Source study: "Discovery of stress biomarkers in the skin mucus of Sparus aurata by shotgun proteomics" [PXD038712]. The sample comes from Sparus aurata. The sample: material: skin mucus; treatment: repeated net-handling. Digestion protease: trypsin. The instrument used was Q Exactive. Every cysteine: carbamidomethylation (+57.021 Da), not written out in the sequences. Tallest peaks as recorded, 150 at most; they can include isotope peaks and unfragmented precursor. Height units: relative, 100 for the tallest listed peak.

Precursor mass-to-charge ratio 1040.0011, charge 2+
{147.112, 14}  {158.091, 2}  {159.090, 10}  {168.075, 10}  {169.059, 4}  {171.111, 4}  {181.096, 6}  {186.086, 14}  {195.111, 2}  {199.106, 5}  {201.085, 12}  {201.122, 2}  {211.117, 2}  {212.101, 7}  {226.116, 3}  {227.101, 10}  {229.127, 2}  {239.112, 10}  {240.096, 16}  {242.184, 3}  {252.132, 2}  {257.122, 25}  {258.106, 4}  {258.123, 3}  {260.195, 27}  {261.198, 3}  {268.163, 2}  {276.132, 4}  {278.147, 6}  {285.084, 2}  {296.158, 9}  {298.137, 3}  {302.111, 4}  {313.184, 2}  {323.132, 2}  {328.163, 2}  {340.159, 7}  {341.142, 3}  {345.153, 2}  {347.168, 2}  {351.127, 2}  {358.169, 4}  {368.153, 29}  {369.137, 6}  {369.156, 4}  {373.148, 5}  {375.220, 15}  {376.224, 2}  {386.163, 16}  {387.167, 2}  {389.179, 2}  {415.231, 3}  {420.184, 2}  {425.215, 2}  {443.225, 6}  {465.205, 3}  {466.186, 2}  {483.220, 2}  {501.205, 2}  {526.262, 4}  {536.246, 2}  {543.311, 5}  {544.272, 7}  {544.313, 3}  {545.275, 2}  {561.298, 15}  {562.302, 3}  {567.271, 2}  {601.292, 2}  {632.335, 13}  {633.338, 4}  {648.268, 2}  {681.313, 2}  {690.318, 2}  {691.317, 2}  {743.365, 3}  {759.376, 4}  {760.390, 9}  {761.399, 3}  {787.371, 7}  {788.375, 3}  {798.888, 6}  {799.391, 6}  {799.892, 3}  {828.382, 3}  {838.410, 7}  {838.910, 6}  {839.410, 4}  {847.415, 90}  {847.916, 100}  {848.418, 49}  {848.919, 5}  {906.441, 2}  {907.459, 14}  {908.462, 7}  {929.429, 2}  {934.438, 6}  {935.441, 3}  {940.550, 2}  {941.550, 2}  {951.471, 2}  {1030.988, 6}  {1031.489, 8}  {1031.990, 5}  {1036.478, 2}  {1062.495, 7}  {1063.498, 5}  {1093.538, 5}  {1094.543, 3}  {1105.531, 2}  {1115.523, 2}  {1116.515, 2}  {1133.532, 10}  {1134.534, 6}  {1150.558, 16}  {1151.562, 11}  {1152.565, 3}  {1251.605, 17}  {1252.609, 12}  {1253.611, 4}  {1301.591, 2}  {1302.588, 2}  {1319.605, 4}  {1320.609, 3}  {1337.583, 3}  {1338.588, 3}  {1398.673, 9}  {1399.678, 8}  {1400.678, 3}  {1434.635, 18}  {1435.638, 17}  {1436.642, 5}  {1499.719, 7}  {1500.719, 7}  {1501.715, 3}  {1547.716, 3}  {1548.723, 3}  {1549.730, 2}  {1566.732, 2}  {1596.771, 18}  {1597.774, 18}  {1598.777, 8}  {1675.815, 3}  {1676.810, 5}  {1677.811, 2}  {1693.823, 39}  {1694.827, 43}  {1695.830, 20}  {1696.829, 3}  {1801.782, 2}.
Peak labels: 147.112: y1, 260.195: y2, 375.220: y3, 561.298: y4, 632.335: y5, 760.390: y6, 907.459: y7, 1093.538: y8, 1150.558: y9, 1251.605: y10, 1398.673: y11, 1499.719: y12, 1596.771: y13, 798.888: y13^2+, 1693.823: y14, 847.415: y14^2+, 186.086: b2, 257.122: b3, 386.163: b4, 483.220: b5, 681.313: b7, 828.382: b8, 929.429: b9, 1319.605: b12, 242.184: y2-H2O, 544.272: y4-NH3, 743.365: y6-NH3, 1133.532: y9-NH3, 567.271: y9-NH3^2+, 1675.815: y14-H2O, 1676.810: y14-NH3, 838.410: y14-H2O^2+, 168.075: b2-H2O, 169.059: b2-NH3, 239.112: b3-H2O, 240.096: b3-NH3, 368.153: b4-H2O, 369.137: b4-NH3, 465.205: b5-H2O, 466.186: b5-NH3, 1301.591: b12-H2O, 1801.782: b16-H2O, 158.091: a2, 229.127: a3, 358.169: a4, 1030.988: precursor-H2O^2+, 171.111: PT-CO internal, 181.096: PT-H2O internal, 195.111: PP internal, 199.106: PT internal, 201.085: AE internal, 227.101: EP internal, 258.106: GAE internal, 258.123: AW internal, 276.132: FQ internal, 278.147: PPT-H2O internal, 296.158: PPT internal, 298.137: AEP internal, 302.111: WD internal, 345.153: TGW internal, 347.168: FQA internal, 373.148: AWD internal, 443.225: PPTF internal, 501.205: QAWD internal, 601.292: PPTFTG internal, 690.318: PTFTGW internal, 159.090: imm(W), 261.198: y2 isotope, 369.156: b4-H2O isotope, 376.224: y3 isotope, 387.167: b4 isotope, 545.275: y4-NH3 isotope, 562.302: y4 isotope, 633.338: y5 isotope, 761.399: y6 isotope, 799.391: y13^2+ isotope, 799.892: y13^2+ 2nd isotope, 838.910: y14-H2O^2+ isotope, 839.410: y14-H2O^2+ 2nd isotope, 847.916: y14^2+ isotope, 848.418: y14^2+ 2nd isotope, 848.919: y14^2+ 3rd isotope, 908.462: y7 isotope, 1031.489: precursor-H2O^2+ isotope, 1031.990: precursor-H2O^2+ 2nd isotope, 1094.543: y8 isotope, 1134.534: y9-NH3 isotope, 1151.562: y9 isotope, 1152.565: y9 2nd isotope, 1252.609: y10 isotope, 1253.611: y10 2nd isotope, 1302.588: b12-H2O isotope, 1320.609: b12 isotope, 1399.678: y11 isotope, 1400.678: y11 2nd isotope, 1500.719: y12 isotope, 1501.715: y12 2nd isotope, 1597.774: y13 isotope, 1598.777: y13 2nd isotope, 1677.811: y14-NH3 isotope, 1694.827: y14 isotope, 1695.830: y14 2nd isotope, 1696.829: y14 3rd isotope
Possible identities:
1. QGAEPPTFTGWFQAWDLK (firm)
PTMs: none
Calculated mass: 2077.9898 Da
Cleavages seen: 16 of 17
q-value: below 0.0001
Source protein: Scinderin like b (scinlb, A0A671XT38)
Observed mass: 2077.988 Da